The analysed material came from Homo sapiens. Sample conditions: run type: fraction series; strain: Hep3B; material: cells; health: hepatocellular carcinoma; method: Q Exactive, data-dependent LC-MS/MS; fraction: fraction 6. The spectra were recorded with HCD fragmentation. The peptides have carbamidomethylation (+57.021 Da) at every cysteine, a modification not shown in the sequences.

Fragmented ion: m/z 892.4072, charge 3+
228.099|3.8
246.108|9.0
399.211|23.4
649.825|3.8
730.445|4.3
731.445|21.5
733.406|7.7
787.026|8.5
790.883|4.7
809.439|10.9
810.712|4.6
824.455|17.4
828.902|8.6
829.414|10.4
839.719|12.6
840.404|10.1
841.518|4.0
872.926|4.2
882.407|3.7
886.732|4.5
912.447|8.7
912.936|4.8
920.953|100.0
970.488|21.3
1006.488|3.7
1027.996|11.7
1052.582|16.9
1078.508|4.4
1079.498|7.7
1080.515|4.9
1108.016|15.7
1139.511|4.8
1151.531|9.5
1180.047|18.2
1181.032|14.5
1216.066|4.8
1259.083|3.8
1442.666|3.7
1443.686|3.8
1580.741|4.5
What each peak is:
228.099 b3-H2O
246.108 b3
399.211 y3
649.825 y11++
810.712 y22+++
839.719 y23+++
886.732 p-NH3+++
912.447 y16-NH3++
920.953 y16++
970.488 y17++
1027.996 y18++
1108.016 y19++
1151.531 y20++
1180.047 y21++
1259.083 y23++
Sequence: SASAGSCDVPSPFNHRPGSHLDSHR
How sure: fairly high
Modifications: only the fixed ones
Chemical formula: C110H167N39O38S
Calculated monoisotopic mass: 2674.2055 Da
Precursor error: -2.1 ppm
Share of listed intensity explained: 56%
Cleavages seen: 10 of 24
Species: Homo sapiens